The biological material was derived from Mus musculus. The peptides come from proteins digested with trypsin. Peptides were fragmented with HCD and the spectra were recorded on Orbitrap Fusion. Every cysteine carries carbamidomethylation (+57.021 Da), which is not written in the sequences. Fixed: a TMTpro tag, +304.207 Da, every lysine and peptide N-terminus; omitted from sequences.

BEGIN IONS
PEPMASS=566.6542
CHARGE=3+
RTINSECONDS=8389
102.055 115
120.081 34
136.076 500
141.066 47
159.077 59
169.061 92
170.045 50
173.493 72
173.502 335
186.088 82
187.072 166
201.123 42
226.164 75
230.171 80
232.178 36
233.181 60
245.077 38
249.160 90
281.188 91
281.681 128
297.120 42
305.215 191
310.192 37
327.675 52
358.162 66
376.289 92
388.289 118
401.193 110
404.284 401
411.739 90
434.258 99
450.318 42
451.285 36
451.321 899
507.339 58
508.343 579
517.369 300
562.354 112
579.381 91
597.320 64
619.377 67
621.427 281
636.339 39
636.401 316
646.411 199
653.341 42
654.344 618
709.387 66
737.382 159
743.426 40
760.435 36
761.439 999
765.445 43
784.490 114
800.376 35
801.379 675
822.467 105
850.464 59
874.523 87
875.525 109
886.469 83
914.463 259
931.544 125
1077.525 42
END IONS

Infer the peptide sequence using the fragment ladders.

The precursor at m/z 566.6542, charge 3+, has a neutral mass of 1696.941 Da.

Beginning at water plus a proton (19.018), read the y ions from the C-terminus:
y1 451.321: +432.303 = K(+304.21)
y2 508.343: +57.022 = G
y3 621.427: +113.084 = L/I
y4 784.490: +163.063 = Y
Interval from the last y ion to the full peptide (MH+): 913.46 = residues left unassigned

The b-ion series, read from the N-terminus, with a start of 1.007 (one proton):
b1 434.258: +433.251 = E with the terminal +304.21
b2 597.320: +163.062 = Y
b3 654.344: +57.024 = G
b4 801.379: +147.035 = M(+15.99)
b5 914.463: +113.084 = L/I
b6 1077.525: +163.062 = Y
Step from the final b ion to the whole peptide (MH+ - H2O): 602.41 = residues left unassigned

Matched to EYGM(+15.99)IYLGK, 1696.936 Da calc. Telling L from I takes more than these masses.

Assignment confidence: almost certain
Assignments:
| m/z | ion |
|---|---|
| 451.321 | y1 |
| 226.164 | y1++ |
| 508.343 | y2 |
| 621.427 | y3 |
| 784.490 | y4 |
| 434.258 | b1 |
| 597.320 | b2 |
| 654.344 | b3 |
| 801.379 | b4 |
| 914.463 | b5 |
| 1077.525 | b6 |
| 636.339 | b3-H2O |
| 737.382 | b4-CH4SO |
| 850.464 | b5-CH4SO |
| 886.469 | a5 |
| 102.055 | Imm-E |
| 136.076 | Imm-Y |
| 305.215 | intact tag |